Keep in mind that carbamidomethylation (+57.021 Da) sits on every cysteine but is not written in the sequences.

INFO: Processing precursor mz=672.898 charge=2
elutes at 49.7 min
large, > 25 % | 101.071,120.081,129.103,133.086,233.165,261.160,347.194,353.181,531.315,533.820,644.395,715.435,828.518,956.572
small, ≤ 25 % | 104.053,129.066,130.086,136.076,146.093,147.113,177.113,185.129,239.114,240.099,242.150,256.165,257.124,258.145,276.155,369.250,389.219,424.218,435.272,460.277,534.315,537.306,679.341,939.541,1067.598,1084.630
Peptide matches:
#1 FLQQLALALAEK (0.99)
Elemental formula: C63H105N15O17 | Monoisotopic mass: 1343.7813 Da | Share of listed intensity explained: 78% | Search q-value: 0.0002 | Protein: Hemoglobin subunit alpha-4 (HBA4, B5XD73) | Protein's organism: Salmo salar
Peak annotations:
147.11,y(1)
276.16,y(2)
347.19,y(3)
460.28,y(4)
531.32,y(5)
644.40,y(6)
715.44,y(7)
828.52,y(8)
956.57,y(9)
1084.63,y(10)
261.16,b(2)
389.22,b(3)
129.10,y(1)-H2O
130.09,y(1)-NH3
258.15,y(2)-H2O
939.54,y(9)-NH3
1067.60,y(10)-NH3
533.82,y(10)-H2O^2+
534.32,y(10)-NH3^2+
233.17,a(2)
185.13,int LA
242.15,int LQ
256.17,int ALA
257.12,int QQ
369.25,int LALA
101.07,immonium Q
120.08,immonium F

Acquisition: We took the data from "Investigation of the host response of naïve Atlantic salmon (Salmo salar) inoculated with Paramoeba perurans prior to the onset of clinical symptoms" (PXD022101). Sampled organism(s): Salmo salar. Conditions of this sample: material: blood serum. The protein sample was treated with trypsin for digestion. Fragment spectra were generated by HCD and measured on Q Exactive.